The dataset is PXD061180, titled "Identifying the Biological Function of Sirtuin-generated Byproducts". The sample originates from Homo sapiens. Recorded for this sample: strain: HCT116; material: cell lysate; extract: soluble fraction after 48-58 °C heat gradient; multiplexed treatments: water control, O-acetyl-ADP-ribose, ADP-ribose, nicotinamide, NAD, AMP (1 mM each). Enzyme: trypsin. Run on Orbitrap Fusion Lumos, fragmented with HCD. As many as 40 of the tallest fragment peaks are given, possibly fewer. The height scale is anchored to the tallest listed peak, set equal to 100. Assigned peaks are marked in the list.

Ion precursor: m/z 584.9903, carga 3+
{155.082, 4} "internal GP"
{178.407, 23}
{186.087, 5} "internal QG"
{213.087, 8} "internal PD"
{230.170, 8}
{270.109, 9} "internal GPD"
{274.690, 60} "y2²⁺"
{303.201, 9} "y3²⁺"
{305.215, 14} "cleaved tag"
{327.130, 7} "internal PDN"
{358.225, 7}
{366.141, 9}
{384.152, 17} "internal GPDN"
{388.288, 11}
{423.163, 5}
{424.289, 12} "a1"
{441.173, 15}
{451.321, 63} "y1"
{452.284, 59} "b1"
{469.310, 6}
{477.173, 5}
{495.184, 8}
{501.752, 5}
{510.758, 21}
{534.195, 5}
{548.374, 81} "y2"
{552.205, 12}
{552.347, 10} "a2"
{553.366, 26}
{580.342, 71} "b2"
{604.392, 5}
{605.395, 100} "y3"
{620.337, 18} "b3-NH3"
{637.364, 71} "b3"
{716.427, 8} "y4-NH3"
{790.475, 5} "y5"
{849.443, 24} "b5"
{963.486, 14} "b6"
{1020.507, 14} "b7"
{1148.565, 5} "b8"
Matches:
1. (+304.21)-FQGPDNGQGPK(+304.21) (almost certain, 99%)
Elemental formula: C65[13C]14H123N17[15N]4O23
Calculated mass: 1751.9452 Da
Precursor mass error: +2.2 ppm
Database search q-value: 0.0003
From protein: Thioredoxin-like protein 1 (TXNL1, O43396)
Protein positions: 182-192
Observed mass: 1751.949 Da
Order not shown by the fragments: P4-D5